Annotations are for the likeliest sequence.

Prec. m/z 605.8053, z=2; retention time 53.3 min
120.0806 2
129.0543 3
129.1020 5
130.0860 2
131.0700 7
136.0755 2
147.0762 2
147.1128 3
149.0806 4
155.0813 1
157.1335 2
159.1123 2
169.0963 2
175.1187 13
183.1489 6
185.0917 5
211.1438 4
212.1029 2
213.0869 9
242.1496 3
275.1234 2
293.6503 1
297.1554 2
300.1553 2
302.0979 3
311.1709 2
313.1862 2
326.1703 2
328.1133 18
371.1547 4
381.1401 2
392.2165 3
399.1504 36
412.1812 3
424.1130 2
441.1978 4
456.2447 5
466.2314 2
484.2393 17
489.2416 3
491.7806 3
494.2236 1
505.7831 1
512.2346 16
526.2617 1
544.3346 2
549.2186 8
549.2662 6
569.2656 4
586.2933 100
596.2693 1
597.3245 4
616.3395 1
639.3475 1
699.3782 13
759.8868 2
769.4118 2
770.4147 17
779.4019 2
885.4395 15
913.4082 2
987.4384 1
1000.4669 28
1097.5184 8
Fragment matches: 175.1187 [y1+ +R] | 489.2416 [y4+ +AQD] | 586.2933 [y5+ +P] | 293.6503 [y5++] | 699.3782 [y6+ +I] | 770.4147 [y7+ +A] | 885.4395 [y8+ +D] | 1000.4669 [y9+ +D] | 1097.5184 [y10+ +P] | 549.2662 [y10++] | 211.1438 [b2+ +LP] | 326.1703 [b3+ +D] | 441.1978 [b4+ +D] | 512.2346 [b5+ +A] | 569.2656 [y5-NH3+] | 494.2236 [b5-H2O+] | 183.1489 [a2+] | 484.2393 [a5+] | 169.0963 [internal-PA] | 185.0917 [internal-PD-CO] | 213.0869 [internal-PD] | 297.1554 [internal-PAQ] | 300.1553 [internal-DAI] | 302.0979 [internal-DDA] | 328.1133 [internal-PDD] | 399.1504 [internal-PDDA] | 412.1812 [internal-PAQD]
Plausible peptides:
- LPDDAIPAQDR [0.99]
Formula: C51H83N15O19 | Precursor error: -2.4 ppm | Intensity explained: 78%

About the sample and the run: Species of origin: Marchantia polymorpha. Digestion: trypsin. How were the spectra acquired? On Orbitrap Exploris 480, using HCD.